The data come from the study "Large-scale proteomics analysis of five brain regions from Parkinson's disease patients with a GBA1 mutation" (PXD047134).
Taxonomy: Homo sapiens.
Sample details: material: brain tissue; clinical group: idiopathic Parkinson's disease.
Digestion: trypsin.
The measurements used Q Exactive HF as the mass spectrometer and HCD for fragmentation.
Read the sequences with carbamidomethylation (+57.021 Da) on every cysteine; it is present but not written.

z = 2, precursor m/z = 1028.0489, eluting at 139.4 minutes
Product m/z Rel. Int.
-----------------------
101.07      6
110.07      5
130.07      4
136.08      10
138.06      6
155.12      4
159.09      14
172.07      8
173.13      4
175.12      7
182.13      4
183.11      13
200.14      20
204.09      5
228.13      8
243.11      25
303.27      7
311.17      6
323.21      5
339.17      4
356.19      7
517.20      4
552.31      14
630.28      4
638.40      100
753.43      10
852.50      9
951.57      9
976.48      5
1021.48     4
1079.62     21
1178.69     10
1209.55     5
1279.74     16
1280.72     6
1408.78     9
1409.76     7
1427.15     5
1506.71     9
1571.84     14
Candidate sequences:
1. GNALQYETVQVVDPGPVLR [confident, 99%]
PTMs: none; Elemental formula: C91H147N25O29; Calculated monoisotopic mass: 2054.0797 Da; Bonds covered: 13 of 18; Protein match: Plexin-A4 (PLXNA4, Q9HCM2); Position in protein: 465-483; Protein's organism: Homo sapiens; Order taken from the database: G1-N2, P14-L18
Peak labels: y1 +R at 175.12, y6 at 638.40, y7 +D at 753.43, y8 +V at 852.50, y9 +V at 951.57, y10 +Q at 1079.62, y11 +V at 1178.69, y12 +T at 1279.74, y13 +E at 1408.78, y14 +Y at 1571.84, b2 +GN at 172.07, b3 +A at 243.11, b4 +L at 356.19, b9 at 976.48, b4-NH3 at 339.17, b6-NH3 at 630.28, internal VQ-CO at 200.14, internal VQ at 228.13, imm. Q at 101.07, imm. Y at 136.08